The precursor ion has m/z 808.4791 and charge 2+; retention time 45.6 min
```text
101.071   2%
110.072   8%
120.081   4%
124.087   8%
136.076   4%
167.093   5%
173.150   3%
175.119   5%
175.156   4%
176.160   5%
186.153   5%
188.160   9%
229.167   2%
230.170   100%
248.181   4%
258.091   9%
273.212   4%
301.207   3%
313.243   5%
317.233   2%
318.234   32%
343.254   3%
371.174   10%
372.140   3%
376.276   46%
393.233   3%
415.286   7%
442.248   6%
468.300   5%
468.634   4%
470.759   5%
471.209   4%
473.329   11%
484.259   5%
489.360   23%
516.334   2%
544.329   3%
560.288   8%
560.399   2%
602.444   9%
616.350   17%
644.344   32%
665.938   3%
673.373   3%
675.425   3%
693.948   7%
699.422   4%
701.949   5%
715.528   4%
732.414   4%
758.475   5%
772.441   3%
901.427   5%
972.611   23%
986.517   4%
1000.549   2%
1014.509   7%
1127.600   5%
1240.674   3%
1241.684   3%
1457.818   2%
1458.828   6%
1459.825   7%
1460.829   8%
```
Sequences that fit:
* (tmt)-EGK(succ)PC(cam)IIIK(tmt) 90%
Formula: C67[13C]8H128N14[15N]2O20S; Share of listed intensity explained: 54%; Bond coverage: 5 of 8; From protein: Sodium/potassium-transporting ATPase subunit beta-1 (Atp1b1, P14094); Protein positions: 171-179; Order not shown by the fragments: E1-K3, P4-C5
Fragment ions:
y1 +K(tmt) 376.276
y2 +I 489.360
y3 +I 602.444
y4 +I 715.528
y6 +PC(cam) 972.611
b3 +(tmt)-EGK(succ) 644.344
b5 +PC(cam) 901.427
b6 +I 1014.509
b7 +I 1127.600
b8 +I 1240.674
a3 616.350
a6 986.517
internal-PC(cam)I 371.174
internal-PC(cam)II 484.259
tag ion 230.170
b8 iso1 1241.684

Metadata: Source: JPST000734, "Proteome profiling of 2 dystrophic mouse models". The biological source of the sample is Mus musculus. Sample conditions: strain: C57BL/6 background; material: tibialis anterior muscle; health: mixed: healthy and Duchenne muscular dystrophy models; multiplexed genotypes: wild type, mdx, mdx52 (3 mice each); fraction: IEF fraction 52. Digestion: trypsin. How were the spectra acquired? On Q Exactive, using HCD.